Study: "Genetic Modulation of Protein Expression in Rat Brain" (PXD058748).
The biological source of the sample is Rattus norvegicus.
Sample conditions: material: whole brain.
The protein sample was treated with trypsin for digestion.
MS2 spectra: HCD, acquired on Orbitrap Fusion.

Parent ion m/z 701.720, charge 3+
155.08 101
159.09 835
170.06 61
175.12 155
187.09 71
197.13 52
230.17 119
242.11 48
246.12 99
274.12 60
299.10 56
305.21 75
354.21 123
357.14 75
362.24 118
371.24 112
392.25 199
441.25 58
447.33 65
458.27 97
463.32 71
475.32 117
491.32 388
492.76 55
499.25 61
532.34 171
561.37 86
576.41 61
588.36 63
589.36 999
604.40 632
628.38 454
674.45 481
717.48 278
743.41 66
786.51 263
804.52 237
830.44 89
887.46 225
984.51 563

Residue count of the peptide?
Peptide length = 17 residues.

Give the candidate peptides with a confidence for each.
(tmtpro)-SVLLSWEPGSDGLSPVR
How sure: secure

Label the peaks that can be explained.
{"y1+": 175.12, "y3+": 371.24, "y4+": 458.27, "y6+": 628.38, "y7+": 743.41, "y8+": 830.44, "y9+": 887.46, "y10+": 984.51, "y10++": 492.76, "b1+": 392.25, "b2+": 491.32, "b3+": 604.40, "b4+": 717.48, "b5+": 804.52, "y3-NH3+": 354.21, "y4-NH3+": 441.25, "b5-H2O+": 786.51, "a2+": 463.32, "a3+": 576.41, "internal PG": 155.08, "internal PV": 197.13, "internal PGS": 242.11, "internal SW-CO": 246.12, "internal SW": 274.12, "internal PGSD": 357.14, "imm W": 159.09, "intact tag": 305.21}

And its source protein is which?
Sidekick cell adhesion molecule 2 (Sdk2, A0A0G2K999), residues 1420 to 1436.